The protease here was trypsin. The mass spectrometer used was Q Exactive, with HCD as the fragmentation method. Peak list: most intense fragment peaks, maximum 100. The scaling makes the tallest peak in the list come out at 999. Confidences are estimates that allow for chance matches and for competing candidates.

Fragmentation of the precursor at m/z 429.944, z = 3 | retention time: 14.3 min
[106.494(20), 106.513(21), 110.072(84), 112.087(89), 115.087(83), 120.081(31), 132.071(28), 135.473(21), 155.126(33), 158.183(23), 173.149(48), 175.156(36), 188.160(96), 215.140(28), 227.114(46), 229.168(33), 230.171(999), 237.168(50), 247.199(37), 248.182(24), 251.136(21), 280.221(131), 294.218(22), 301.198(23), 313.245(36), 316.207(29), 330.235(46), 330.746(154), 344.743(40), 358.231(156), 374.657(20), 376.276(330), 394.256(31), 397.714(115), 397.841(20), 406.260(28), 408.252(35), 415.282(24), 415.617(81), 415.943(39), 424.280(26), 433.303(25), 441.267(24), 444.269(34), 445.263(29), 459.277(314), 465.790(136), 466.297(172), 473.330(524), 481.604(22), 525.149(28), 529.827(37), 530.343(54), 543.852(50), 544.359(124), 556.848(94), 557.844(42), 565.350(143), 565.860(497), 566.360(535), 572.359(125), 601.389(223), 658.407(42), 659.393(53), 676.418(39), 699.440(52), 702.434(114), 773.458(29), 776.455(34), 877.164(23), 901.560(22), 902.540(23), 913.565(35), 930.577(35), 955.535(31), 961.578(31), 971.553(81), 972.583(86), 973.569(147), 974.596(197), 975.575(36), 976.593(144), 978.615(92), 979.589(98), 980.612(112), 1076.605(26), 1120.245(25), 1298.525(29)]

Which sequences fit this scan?
1. [+229.1629]-QTISRPK[+229.1629] (99%)

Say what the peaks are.
112.087 imm. R-NH3; 230.171 whole tag; 237.168 y2 2+; 330.235 a1; 358.231 b1; 376.276 y1; 408.252 b5 2+; 415.282 y5 2+; 441.267 b2-H2O; 459.277 b2; 473.330 y2; 544.359 a3; 572.359 b3; 659.393 b4; 699.440 y4-NH3; 913.565 y6-NH3

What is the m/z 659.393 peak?
The ion b4 accounts for m/z 659.393: the first 4 residues (QTIS), charge 1+.